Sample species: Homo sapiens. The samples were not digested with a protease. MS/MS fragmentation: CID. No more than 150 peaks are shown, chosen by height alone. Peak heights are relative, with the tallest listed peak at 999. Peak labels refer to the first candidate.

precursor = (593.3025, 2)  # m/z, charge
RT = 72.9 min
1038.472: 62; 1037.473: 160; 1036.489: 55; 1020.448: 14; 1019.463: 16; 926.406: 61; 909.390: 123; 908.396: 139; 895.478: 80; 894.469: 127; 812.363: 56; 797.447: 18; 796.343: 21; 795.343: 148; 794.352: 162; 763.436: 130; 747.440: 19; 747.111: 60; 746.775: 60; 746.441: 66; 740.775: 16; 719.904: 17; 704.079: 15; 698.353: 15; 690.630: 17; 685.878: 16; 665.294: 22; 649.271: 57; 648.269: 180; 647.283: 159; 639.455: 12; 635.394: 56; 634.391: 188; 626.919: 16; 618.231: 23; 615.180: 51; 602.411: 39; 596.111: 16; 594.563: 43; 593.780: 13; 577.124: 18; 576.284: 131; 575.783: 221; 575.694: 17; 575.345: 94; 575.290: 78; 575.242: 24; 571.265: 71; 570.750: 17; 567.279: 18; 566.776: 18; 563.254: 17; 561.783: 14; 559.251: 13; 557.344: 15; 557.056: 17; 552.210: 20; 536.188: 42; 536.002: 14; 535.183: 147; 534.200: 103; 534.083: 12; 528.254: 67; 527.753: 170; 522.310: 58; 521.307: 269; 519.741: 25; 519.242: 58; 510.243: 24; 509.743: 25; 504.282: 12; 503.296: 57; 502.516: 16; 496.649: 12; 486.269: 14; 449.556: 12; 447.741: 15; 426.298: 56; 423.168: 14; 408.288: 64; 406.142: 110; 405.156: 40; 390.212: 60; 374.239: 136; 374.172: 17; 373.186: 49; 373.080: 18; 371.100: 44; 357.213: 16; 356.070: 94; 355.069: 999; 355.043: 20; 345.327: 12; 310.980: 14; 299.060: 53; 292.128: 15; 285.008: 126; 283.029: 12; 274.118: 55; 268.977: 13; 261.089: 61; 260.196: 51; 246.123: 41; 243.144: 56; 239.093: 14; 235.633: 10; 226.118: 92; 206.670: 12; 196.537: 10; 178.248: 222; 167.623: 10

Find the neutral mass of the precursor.
The value is 1184.590 Da, the product of (m/z − 1.00728) and 2.

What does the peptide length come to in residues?
9 residues long.

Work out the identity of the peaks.
int. NK at 243.144, y2 at 260.196, int. ME at 261.089, b2-H2O at 274.118, b2 at 292.128, y3-NH3 at 357.213, int. MEL at 374.172, y3 at 374.239, int. FNK at 390.212, b3-H2O at 405.156, b3-NH3 at 406.142, b3 at 423.168, y7^2 at 447.741, y4-H2O at 503.296, y4-NH3 at 504.282, b8-NH3^2 at 519.242, b8-NH3^2 isotope at 519.741, y4 at 521.307, y4 isotope at 522.310, b8^2 at 527.753, b8^2 isotope at 528.254, b4-H2O at 534.200, b4-NH3 at 535.183, b4-NH3 isotope at 536.188, b4 at 552.210, y5 at 634.391, y5 isotope at 635.394, b5-H2O at 647.283, b5-NH3 at 648.269, b5-NH3 isotope at 649.271, b5 at 665.294, y6 at 763.436, b6-H2O at 794.352, b6-NH3 at 795.343, b6-NH3 isotope at 796.343, b6 at 812.363, y7 at 894.469, y7 isotope at 895.478, b7-H2O at 908.396, b7 at 926.406, b8-H2O at 1036.489, b8-NH3 at 1037.473, b8-NH3 isotope at 1038.472

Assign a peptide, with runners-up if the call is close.
QYMELFNKI
Conf.: 0.99
Next best: none found

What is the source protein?
Mediator of RNA polymerase II transcription subunit 20 (MED20, Q9H944), residues 192 to 200.

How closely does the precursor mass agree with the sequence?
The deviation from the calculated m/z of 593.3023 is +0.4 ppm.